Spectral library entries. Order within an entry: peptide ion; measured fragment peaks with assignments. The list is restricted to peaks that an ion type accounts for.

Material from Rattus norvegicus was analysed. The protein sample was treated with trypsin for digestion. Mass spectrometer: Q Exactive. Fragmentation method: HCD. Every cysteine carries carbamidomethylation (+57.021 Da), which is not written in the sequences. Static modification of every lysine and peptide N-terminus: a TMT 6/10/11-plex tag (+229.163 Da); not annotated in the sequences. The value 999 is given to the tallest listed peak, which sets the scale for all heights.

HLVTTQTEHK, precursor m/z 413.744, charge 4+
101.071  86 imm Q
102.055  32 imm E
110.071  169 imm H
175.108  49 int(TT-28)
184.118  85 b1^2
185.092  77 int(TT-18)
203.103  44 int(TT)
212.103  49 int(TQ-18)
230.113  76 int(TQ)
230.170  554 intact tag
240.660  39 b2^2
257.171  195 y2^2
267.109  21 int(EH)
290.194  24 b3^2
312.687  68 y3-18^2
313.150  48 int(TTQ-18)
321.692  20 y3^2
331.161  23 int(TTQ)
331.712  39 b4-18^2
339.234  214 a1
340.717  24 b4^2
363.209  23 y4-18^2
367.228  999 b1
372.216  47 y4^2
376.275  488 y1
427.240  56 y5-18^2
427.732  108 y5-17^2
452.318  53 a2
477.764  21 y6-18^2
480.312  416 b2
486.769  66 y6^2
513.334  396 y2
537.293  41 y7^2
579.381  68 b3
624.366  51 y3-18
642.376  134 y3
743.424  183 y4
853.476  21 y5-18
854.456  25 y5-17
871.480  21 y5
Match probability: 99%